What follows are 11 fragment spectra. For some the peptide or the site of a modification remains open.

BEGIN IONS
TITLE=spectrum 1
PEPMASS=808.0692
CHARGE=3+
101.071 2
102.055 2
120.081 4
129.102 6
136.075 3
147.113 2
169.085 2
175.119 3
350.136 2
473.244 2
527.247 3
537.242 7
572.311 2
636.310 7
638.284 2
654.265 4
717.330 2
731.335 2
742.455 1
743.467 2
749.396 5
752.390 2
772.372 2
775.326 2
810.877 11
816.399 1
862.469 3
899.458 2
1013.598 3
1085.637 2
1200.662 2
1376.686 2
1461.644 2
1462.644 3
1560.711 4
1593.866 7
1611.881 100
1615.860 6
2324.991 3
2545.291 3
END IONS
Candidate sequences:
1) AMQDAEVSKSDIGEVILVGGM[Oxidation]TR	strong
Fragment ions: 101.07 Imm-Q | 102.06 Imm-E | 175.12 y(1)+ | 473.24 y(5)-CH4SO+ | 537.24 y(5)+ | 572.31 y(6)-CH4SO+ | 636.31 y(6)+ | 731.34 b(14)++ | 749.40 y(7)+ | 862.47 y(8)+ | 1461.64 b(14)+ | 1462.64 b(14)+ 13C | 1560.71 b(15)+

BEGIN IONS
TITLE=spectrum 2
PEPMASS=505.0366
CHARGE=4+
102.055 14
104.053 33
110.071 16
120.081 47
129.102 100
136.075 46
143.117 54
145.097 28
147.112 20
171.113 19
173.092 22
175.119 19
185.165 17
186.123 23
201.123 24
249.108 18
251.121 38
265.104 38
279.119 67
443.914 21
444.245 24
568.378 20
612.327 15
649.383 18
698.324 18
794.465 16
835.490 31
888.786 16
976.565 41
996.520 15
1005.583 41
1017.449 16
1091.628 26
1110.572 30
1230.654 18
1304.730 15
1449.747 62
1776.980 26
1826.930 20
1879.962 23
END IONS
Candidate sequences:
1) AVGKVIPELNGKLTGM[Oxidation]AFR	strong
Fragment ions: 102.06 Imm-E | 104.05 Imm-M | 120.08 Imm-F | 143.12 a(2)+ | 171.11 b(2)+ | 175.12 y(1)+ | 568.38 b(6)+ | 612.33 y(11)++ | 698.32 y(6)+ | 794.47 b(8)+ | 996.52 y(9)+ | 1110.57 y(10)+ | 1449.75 y(13)+

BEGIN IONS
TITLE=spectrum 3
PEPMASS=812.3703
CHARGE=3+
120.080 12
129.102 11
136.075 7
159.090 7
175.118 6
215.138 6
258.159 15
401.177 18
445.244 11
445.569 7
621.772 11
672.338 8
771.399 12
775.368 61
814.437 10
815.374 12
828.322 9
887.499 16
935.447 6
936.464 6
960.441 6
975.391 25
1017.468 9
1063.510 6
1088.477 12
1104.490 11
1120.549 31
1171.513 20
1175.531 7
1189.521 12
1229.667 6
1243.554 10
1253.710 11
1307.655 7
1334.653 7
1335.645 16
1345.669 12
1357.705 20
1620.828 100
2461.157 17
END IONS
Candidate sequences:
1) [Acetyl]-M[Oxidation]NHTSQAFITAASGGQPPNYER	strong
Protein: Interferon-induced transmembrane protein 3 (Ifitm3, Q9CQW9) | Residues: 1-22
Fragment ions: 120.08 Imm-F | 136.08 Imm-Y | 175.12 y(1)+ | 621.77 b(11)-H2O++ | 775.37 y(6)+ | 828.32 b(7)+ | 960.44 y(8)+ | 975.39 b(8)+ | 1017.47 y(9)+ | 1088.48 b(9)+ | 1104.49 y(10)+ | 1171.51 b(10)-H2O+ | 1175.53 y(11)+ | 1189.52 b(10)+

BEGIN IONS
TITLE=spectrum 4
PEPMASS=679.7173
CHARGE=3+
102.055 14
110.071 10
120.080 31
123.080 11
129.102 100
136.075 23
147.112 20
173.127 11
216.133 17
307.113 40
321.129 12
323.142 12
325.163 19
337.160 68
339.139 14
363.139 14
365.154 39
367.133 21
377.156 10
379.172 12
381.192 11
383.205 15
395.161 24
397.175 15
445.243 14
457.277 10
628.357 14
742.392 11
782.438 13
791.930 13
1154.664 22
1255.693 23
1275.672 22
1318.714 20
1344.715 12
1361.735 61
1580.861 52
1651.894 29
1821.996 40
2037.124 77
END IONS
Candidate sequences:
1) SKGLAPDLPEDLYHLIKK	strong
Protein: Small ribosomal subunit protein uS15 (RPS13, P62277) | Residues: 77-94
Fragment ions: 102.06 Imm-E | 110.07 Imm-H | 129.10 y(1)-H2O+ | 136.08 Imm-Y | 147.11 y(1)+ | 216.13 b(2)+ | 383.21 b(8)-NH3++ | 457.28 b(5)+ | 628.36 y(10)++ | 782.44 b(8)+ | 1255.69 y(10)+ | 1580.86 y(13)+ | 1651.89 y(14)+ | 1822.00 y(16)+ | 2037.12 p+

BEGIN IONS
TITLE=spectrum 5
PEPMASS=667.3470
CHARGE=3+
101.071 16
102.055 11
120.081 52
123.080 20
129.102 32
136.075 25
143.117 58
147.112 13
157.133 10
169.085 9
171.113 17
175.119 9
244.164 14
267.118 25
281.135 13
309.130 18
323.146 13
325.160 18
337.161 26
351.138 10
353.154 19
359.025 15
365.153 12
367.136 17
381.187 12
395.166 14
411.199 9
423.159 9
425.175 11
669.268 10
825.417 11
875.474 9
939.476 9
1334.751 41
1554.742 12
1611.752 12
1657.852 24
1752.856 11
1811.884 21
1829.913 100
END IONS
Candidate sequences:
1) AVGDFQTTKLNGFEVFAR	strong
Protein: Integrin alpha-V (Itgav, P43406) | Residues: 352-369
Fragment ions: 101.07 Imm-Q | 102.06 Imm-E | 120.08 Imm-F | 143.12 a(2)+ | 171.11 b(2)+ | 175.12 y(1)+ | 825.42 y(7)+ | 939.48 y(8)+ | 1657.85 y(14)+ | 1811.88 y(16)-H2O+ | 1829.91 y(16)+

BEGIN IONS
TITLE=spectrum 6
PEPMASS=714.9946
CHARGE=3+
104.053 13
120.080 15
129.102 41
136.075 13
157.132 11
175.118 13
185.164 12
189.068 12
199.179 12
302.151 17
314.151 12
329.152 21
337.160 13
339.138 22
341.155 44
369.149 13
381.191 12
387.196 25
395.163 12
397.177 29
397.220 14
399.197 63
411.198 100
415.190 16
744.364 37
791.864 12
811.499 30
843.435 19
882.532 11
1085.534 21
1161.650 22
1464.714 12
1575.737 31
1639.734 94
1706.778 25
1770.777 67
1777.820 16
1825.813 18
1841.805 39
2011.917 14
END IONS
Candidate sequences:
1) MGLAMGGAGGASFDRAIEM[Oxidation]ER	strong
Protein: Heterogeneous nuclear ribonucleoprotein M (Hnrnpm, Q9D0E1) | Residues: 606-626
Fragment ions: 104.05 Imm-M | 120.08 Imm-F | 175.12 y(1)+ | 189.07 b(2)+ | 302.15 b(3)+ | 387.20 y(3)-CH4SO+ | 791.86 y(15)++ | 1575.74 y(16)-CH4SO+ | 1639.73 y(16)+ | 1706.78 y(17)-CH4SO+ | 1770.78 y(17)+ | 1777.82 y(18)-CH4SO+ | 1841.81 y(18)+ | 2011.92 y(20)+

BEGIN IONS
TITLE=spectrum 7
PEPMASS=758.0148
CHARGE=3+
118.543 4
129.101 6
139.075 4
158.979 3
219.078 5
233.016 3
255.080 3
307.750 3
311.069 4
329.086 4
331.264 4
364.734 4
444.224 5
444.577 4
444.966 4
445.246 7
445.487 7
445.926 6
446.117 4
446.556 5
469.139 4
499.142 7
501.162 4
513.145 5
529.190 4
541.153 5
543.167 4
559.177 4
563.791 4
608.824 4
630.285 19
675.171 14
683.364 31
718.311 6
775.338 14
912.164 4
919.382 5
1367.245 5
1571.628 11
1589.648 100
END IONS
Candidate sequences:
1) [Acetyl]-AAEKQIPGGGSGGGGSGSGGGGGGSGGGR	weak
Fragment ions: 683.36 b(6)+ | 718.31 y(10)+ | 775.34 y(11)+ | 919.38 y(13)+ | 1571.63 y(23)-H2O+ | 1589.65 y(23)+

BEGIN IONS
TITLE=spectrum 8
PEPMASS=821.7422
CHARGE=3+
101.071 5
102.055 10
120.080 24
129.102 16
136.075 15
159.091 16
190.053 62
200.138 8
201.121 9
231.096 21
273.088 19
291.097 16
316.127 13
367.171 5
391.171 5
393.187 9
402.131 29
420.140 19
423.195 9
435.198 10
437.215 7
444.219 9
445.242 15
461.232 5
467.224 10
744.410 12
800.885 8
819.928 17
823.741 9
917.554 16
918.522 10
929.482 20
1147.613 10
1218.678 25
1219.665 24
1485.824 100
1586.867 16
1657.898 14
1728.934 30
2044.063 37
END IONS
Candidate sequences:
1) [Acetyl]-M[Oxidation]TEWEAATPAVAETPDIKLFGK	strong
Protein: Small ribosomal subunit protein uS7 (Rps5, P97461) | Residues: 1-22
Fragment ions: 102.06 Imm-E | 120.08 Imm-F | 129.10 y(1)-H2O+ | 159.09 Imm-W | 190.05 b(1)+ | 231.10 int. TE | 273.09 b(2)-H2O+ | 291.10 b(2)+ | 316.13 int. EW | 402.13 b(3)-H2O+ | 420.14 b(3)+ | 917.55 y(8)+ | 929.48 y(18)++ | 1147.61 y(10)+ | 1218.68 y(11)+ | 1485.82 y(14)+ | 1586.87 y(15)+ | 1657.90 y(16)+ | 1728.93 y(17)+ | 2044.06 y(19)+

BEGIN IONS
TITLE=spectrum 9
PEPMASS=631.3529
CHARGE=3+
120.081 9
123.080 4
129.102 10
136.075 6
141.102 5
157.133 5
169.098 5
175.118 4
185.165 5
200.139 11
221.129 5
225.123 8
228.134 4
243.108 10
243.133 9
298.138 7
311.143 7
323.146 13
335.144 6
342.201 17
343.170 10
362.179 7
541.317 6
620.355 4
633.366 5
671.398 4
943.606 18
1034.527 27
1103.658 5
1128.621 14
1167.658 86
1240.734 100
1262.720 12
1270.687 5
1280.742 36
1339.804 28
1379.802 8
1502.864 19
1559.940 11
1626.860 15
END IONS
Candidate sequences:
1) AGNFYVPAEPKLAFVIR	strong
Fragment ions: 120.08 Imm-F | 136.08 Imm-Y | 175.12 y(1)+ | 243.11 b(3)+ | 298.14 int. PAE | 943.61 y(8)+ | 1240.73 y(11)+ | 1339.80 y(12)+ | 1502.86 y(13)+

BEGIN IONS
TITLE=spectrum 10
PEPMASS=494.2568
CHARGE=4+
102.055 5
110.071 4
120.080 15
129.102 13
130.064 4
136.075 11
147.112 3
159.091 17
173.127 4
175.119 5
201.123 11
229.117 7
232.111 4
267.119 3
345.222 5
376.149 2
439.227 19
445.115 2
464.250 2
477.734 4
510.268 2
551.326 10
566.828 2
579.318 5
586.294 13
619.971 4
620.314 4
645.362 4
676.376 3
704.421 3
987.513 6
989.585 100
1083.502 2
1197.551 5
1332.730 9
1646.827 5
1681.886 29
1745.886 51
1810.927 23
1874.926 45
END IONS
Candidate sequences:
1) VEVERDNLAEDIM[Oxidation]RLR	strong
Fragment ions: 102.06 Imm-E | 175.12 y(1)+ | 201.12 a(2)+ | 229.12 b(2)+ | 510.27 y(8)++ | 704.42 y(5)+ | 1646.83 y(13)+ | 1681.89 y(14)-CH4SO+ | 1745.89 y(14)+ | 1810.93 y(15)-CH4SO+ | 1874.93 y(15)+

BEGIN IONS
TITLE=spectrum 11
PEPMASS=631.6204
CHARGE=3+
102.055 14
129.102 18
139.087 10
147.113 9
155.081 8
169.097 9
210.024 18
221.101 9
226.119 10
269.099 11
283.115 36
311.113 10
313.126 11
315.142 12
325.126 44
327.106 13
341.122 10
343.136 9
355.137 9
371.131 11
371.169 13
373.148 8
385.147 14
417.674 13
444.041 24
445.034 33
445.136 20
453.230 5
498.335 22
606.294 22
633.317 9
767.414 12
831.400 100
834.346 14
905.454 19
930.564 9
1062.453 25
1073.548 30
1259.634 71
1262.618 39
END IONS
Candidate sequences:
1) M[Oxidation]TARDQDVEPGAPSM[Oxidation]GAK	weak
Fragment ions: 102.06 Imm-E | 129.10 y(1)-H2O+ | 147.11 y(1)+ | 226.12 int. PGA | 417.67 b(7)++ | 606.29 y(6)+ | 831.40 y(9)+ | 834.35 b(7)+ | 1062.45 b(9)+

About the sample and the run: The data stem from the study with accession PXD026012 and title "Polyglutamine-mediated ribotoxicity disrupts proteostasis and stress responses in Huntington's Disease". Organisms in this study: Homo sapiens and Mus musculus. The proteins were cleaved with trypsin. The software merged each recognised isotope cluster into one peak at charge 1.